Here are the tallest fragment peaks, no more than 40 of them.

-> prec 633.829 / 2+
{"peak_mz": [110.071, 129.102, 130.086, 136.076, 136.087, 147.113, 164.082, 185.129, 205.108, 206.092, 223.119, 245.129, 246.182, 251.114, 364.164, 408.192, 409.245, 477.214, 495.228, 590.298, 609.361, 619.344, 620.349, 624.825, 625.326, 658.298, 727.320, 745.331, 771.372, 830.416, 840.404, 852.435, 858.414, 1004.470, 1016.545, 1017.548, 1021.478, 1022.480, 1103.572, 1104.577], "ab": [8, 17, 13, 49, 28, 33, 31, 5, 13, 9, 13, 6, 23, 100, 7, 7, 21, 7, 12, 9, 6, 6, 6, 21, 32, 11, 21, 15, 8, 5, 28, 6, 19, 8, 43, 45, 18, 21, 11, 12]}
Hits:
1. (+26)-HSPFYSIYVK [very likely]
Mods: an acetaldehyde adduct on the N-terminus
Monoisotopic mass: 1265.6445 Da
Matched intensity: 85%
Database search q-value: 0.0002
From protein: Uncharacterized protein (CUB97_09355, A0A2M8MBF3)
Location: 369-378
Taxon: Prevotella intermedia
Neutral mass: 1265.643 Da
Residues the ladder does not order: P3-Y5
Fragment assignments: imm. H 110.071; y1-H2O 129.102; y1-NH3 130.086; imm. Y 136.076; a1 136.087; y1 147.113; b1 164.082; a2 223.119; internal PF 245.129; y2 246.182; b2 251.114; b6-H2O(2+) 364.164; internal PFY 408.192; y3 409.245; y5 609.361; precursor-H2O(2+) 624.825; b5 658.298; b6-H2O 727.320; b6 745.331; internal PFYSIY 771.372; a7 830.416; b7-H2O 840.404; b7 858.414; y8 1016.545; y8 13C 1017.548; b8 1021.478; b8 13C 1022.480; y9 1103.572; y9 13C 1104.577

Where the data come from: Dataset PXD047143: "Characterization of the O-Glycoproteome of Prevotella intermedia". Sample: Prevotella intermedia ATCC 25611 = DSM 20706. Recorded for this sample: strain: ATCC 25611. The protease here was trypsin. The peptides were measured on Orbitrap Fusion Lumos.